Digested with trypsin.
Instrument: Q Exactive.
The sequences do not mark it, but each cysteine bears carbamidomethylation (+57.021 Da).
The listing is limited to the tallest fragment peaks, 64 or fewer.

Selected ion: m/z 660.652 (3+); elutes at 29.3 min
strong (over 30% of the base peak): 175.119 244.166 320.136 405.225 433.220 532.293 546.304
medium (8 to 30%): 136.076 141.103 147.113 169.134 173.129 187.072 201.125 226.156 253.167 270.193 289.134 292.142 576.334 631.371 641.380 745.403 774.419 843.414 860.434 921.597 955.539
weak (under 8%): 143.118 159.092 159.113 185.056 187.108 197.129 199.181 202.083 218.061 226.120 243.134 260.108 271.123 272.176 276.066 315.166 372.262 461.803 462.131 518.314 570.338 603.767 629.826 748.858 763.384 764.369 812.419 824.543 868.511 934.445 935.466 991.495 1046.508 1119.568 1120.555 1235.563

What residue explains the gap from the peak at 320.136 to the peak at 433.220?
Spacing 113.084 -> leucine or isoleucine (L/I), residue mass 113.084.

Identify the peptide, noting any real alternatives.
(-17.03)-QAHILLDCGEDNVCKPK
Confidence: 99%

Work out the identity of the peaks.
147.113 y1, 244.166 y2, 372.262 y3, 532.293 y4, 745.403 y6, 860.434 y7, 1046.508 y9, 603.767 y10^2, 320.136 b3, 433.220 b4, 546.304 b5, 774.419 b7, 934.445 b8, 226.156 y2-H2O, 843.414 y7-NH3, 641.380 b6-H2O, 292.142 a3, 405.225 a4, 518.314 a5, 187.072 GE internal, 218.061 CG internal, 260.108 VC internal, 276.066 DC internal, 289.134 CK internal, 462.131 DCGE internal

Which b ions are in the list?
b3, b4, b5, b7 and b8.

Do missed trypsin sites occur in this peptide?
Missed cleavages: none.

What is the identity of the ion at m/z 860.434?
m/z 860.434 represents y7, namely the last 7 residues (DNVCKPK), charge 1+.